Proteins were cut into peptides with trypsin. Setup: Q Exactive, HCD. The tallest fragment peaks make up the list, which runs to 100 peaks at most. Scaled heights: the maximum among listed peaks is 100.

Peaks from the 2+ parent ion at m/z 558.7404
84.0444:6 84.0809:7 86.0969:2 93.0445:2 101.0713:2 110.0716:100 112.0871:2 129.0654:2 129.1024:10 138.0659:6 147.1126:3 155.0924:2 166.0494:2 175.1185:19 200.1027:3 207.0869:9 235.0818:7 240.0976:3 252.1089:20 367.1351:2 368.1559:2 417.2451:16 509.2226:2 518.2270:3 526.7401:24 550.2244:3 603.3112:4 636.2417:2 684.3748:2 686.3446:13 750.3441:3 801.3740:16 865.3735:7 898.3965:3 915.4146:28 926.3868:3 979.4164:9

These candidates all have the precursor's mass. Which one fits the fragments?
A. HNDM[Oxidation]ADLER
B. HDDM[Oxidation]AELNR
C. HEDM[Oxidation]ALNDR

The answer is A.

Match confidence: very strong
Ions assigned:
84.0444	immonium E-H2O
86.0969	immonium L/I
110.0716	immonium H
112.0871	immonium R-NH3
175.1185	y1
235.0818	b2-NH3
252.1089	b2
367.1351	b3
417.2451	y3
526.7401	p-CH4SO 2+
550.2244	p-NH3 2+
603.3112	y5
686.3446	y6-CH4SO
750.3441	y6
801.3740	y7-CH4SO
865.3735	y7
915.4146	y8-CH4SO
979.4164	y8